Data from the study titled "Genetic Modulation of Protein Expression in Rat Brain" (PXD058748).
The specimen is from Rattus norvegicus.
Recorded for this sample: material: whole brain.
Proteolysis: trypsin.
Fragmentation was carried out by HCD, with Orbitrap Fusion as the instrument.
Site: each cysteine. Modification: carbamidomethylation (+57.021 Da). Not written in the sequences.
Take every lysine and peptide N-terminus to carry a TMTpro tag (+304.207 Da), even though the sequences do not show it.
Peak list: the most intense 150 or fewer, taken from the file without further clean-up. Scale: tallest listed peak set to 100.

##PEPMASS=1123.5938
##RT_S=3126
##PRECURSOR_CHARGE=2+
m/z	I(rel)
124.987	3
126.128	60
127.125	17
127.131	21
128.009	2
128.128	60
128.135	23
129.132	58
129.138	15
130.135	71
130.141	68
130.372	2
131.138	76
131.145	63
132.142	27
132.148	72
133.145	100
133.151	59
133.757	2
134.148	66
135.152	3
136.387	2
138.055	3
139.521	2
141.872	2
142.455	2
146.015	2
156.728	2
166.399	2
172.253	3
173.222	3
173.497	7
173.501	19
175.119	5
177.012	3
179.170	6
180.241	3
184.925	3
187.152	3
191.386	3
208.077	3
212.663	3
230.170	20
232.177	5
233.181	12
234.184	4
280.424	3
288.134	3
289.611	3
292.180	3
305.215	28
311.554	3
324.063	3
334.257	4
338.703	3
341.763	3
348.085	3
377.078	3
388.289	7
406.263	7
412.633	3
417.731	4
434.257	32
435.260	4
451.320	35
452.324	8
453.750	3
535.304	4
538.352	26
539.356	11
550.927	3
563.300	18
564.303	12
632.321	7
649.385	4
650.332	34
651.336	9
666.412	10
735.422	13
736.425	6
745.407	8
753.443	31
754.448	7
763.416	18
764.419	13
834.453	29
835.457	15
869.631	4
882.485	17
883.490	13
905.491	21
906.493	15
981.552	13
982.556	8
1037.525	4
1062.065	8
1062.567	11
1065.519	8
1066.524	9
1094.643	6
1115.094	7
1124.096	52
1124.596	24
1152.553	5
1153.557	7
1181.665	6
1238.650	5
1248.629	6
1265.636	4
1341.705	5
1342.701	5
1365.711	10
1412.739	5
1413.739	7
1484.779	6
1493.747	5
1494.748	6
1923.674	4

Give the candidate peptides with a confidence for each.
{"EESLAACSLVESQSK": 0.99}

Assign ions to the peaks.
ion	m/z
y1	451.320
y2	538.352
y3	666.412
y4	753.443
y5	882.485
y6	981.552
y7	1094.643
y8	1181.665
y9	1341.705
y10	1412.739
b1	434.257
b2	563.300
b3	650.332
b4	763.416
b5	834.453
b6	905.491
b7	1065.519
b8	1152.553
b9	1265.636
b11	1493.747
y3-NH3	649.385
b3-H2O	632.321
b4-H2O	745.407
a1	406.263
a2	535.304
a4	735.422
a7	1037.525
tag ion	305.215
reporter ion	126.128
reporter ion	127.125
reporter ion	127.131
reporter ion	128.128
reporter ion	128.135
reporter ion	129.132
reporter ion	129.138
reporter ion	130.135
reporter ion	130.141
reporter ion	131.138
reporter ion	131.145
reporter ion	132.142
reporter ion	132.148
reporter ion	133.145
reporter ion	133.151
reporter ion	134.148
reporter ion	135.152
b1 isotope	435.260
y1 isotope	452.324
y2 isotope	539.356
b2 isotope	564.303
b3 isotope	651.336
a4 isotope	736.425
y4 isotope	754.448
b4 isotope	764.419
b5 isotope	835.457
y5 isotope	883.490
b6 isotope	906.493
y6 isotope	982.556
b7 isotope	1066.524
y9 isotope	1342.701
y10 isotope	1413.739
b11 isotope	1494.748

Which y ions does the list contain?
y1, y2, y3, y4, y5, y6, y7, y8, y9 and y10.